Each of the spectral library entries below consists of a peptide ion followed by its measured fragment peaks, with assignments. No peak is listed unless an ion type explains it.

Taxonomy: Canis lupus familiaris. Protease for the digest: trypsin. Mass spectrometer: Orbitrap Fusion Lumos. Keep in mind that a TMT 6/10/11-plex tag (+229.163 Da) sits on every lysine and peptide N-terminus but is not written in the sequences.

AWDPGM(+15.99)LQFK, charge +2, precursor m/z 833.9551
m/z 230.170 intensidad 78 tag ion
m/z 273.212 intensidad 23 a1
m/z 301.207 intensidad 33 b1
m/z 358.265 intensidad 9 y1-H2O
m/z 376.276 intensidad 27 y1
m/z 487.286 intensidad 19 b2
m/z 523.343 intensidad 20 y2
m/z 602.314 intensidad 100 b3
m/z 651.404 intensidad 13 y3
m/z 764.484 intensidad 10 y4
m/z 801.959 intensidad 16 precursor-CH4SO++
m/z 1001.597 intensidad 39 y7-CH4SO
Match probability: 99%

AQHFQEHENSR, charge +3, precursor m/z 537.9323
m/z 110.071 intensidad 39 imm(H)
m/z 120.081 intensidad 38 imm(F)
m/z 158.092 intensidad 3 y1-NH3
m/z 175.119 intensidad 7 y1
m/z 230.170 intensidad 7 tag ion
m/z 245.124 intensidad 2 y2-NH3
m/z 249.098 intensidad 8 internal EH-H2O
m/z 257.140 intensidad 2 internal HF-CO
m/z 267.108 intensidad 8 internal EH
m/z 273.212 intensidad 5 a1
m/z 276.134 intensidad 5 internal FQ
m/z 285.134 intensidad 2 internal HF
m/z 301.207 intensidad 21 b1
m/z 359.167 intensidad 3 y3-NH3
m/z 376.194 intensidad 16 y3
m/z 377.168 intensidad 3 y6-H2O++
m/z 401.271 intensidad 11 a2
m/z 429.266 intensidad 93 b2
m/z 441.197 intensidad 4 y7-H2O++
m/z 441.690 intensidad 9 y7-NH3++
m/z 487.227 intensidad 4 y4-H2O
m/z 505.237 intensidad 30 y4
m/z 542.237 intensidad 3 internal HFQE
m/z 566.325 intensidad 100 b3
m/z 618.802 intensidad 3 b8++
m/z 625.271 intensidad 4 y5-NH3
m/z 642.296 intensidad 56 y5
m/z 647.783 intensidad 3 y10-NH3++
m/z 685.399 intensidad 5 a4
m/z 713.394 intensidad 24 b4
m/z 753.328 intensidad 10 y6-H2O
m/z 771.339 intensidad 33 y6
m/z 813.459 intensidad 4 a5
m/z 841.452 intensidad 15 b5
m/z 881.385 intensidad 5 y7-H2O
m/z 882.372 intensidad 15 y7-NH3
m/z 899.398 intensidad 32 y7
m/z 942.505 intensidad 3 a6
m/z 970.496 intensidad 13 b6
m/z 1046.465 intensidad 20 y8
m/z 1183.523 intensidad 3 y9
Match probability: 99%